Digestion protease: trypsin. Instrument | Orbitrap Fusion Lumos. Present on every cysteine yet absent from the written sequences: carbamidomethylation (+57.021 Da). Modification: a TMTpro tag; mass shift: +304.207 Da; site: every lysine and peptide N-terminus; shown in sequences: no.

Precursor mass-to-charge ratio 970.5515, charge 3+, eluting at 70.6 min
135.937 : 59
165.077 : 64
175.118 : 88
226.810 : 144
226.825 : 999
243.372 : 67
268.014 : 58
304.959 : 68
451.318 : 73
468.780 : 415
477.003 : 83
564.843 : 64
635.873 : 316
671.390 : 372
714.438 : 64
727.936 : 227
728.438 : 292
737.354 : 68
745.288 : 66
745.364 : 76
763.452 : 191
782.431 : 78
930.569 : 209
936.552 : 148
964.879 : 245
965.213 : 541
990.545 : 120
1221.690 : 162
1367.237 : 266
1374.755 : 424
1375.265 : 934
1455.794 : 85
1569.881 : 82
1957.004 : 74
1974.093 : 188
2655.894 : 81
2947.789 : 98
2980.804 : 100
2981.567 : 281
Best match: RIINEPTAAALAYGLDKGTGNR
Conf.: 0.90
Mods: only the fixed ones
Elemental formula: C115[13C]14H215N33[15N]4O38
Theoretical neutral mass: 2908.6380 Da
Precursor error: -1.8 ppm
Bonds covered: 9 of 21
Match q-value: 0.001
Order taken from the database: R1-E5, P6-T7, G14-D16, K17-N21
Identified fragments:
y1: 175.118
y6++: 468.780
b7++: 564.843
b9++: 635.873
b10++: 671.390
b11++: 727.936
b11++ 13C: 728.438
b12++: 763.452
b5: 930.569
y6: 936.552
p-NH3+++: 964.879
p-NH3+++ 13C: 965.213
y17++: 990.545
y9: 1221.690
y11: 1455.794
b16: 1974.093